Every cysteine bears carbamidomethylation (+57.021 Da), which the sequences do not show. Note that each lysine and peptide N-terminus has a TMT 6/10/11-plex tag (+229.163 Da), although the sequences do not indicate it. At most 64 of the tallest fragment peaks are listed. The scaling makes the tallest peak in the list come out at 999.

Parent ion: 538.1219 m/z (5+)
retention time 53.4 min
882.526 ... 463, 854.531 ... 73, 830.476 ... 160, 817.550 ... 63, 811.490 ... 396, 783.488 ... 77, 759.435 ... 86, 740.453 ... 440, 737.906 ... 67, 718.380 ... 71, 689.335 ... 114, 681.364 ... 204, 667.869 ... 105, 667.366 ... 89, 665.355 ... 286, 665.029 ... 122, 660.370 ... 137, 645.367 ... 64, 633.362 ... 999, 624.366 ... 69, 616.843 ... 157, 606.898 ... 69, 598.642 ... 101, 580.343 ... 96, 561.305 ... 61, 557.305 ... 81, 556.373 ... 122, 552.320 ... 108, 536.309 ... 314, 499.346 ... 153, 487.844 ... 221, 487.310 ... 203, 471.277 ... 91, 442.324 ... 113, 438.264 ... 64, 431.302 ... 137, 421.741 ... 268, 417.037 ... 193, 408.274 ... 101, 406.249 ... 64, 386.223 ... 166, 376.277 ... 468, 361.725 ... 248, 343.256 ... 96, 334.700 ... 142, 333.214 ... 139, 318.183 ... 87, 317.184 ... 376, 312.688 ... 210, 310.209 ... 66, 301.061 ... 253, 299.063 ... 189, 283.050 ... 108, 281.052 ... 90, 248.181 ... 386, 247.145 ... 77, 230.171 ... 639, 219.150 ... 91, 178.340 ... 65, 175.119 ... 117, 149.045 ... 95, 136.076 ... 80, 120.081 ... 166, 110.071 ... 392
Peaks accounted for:
* 230.17 = whole tag
* 376.28 = y1
* 110.07 = imm(H)
* 487.84 = y4 2+
* 681.36 = b7 2+
* 616.84 = b6 2+
* 431.30 = y3 2+
* 556.37 = y5 2+
* 552.32 = b5 2+
* 606.90 = y6 2+
* 737.91 = b8 2+
* 438.26 = b3 2+
Best hit: CKQVEEELTHLQKK (near certain)
Mods: only the fixed ones
Chemical formula: C107[13C]16H208N26[15N]4O33S
Monoisotopic mass: 2685.5659 Da
Error: +2.7 ppm
Matched intensity: 23%
Order not fixed by the main ion series: C1-Q3, V4-E5, Q12-K13

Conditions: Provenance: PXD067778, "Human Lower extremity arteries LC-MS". Sample: Homo sapiens. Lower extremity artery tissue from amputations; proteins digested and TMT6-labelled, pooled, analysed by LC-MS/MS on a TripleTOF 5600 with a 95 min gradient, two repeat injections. Recorded for this sample: material: lower extremity artery. The protease used was trypsin. Spectra from TripleTOF 5600, fragmentation method HCD.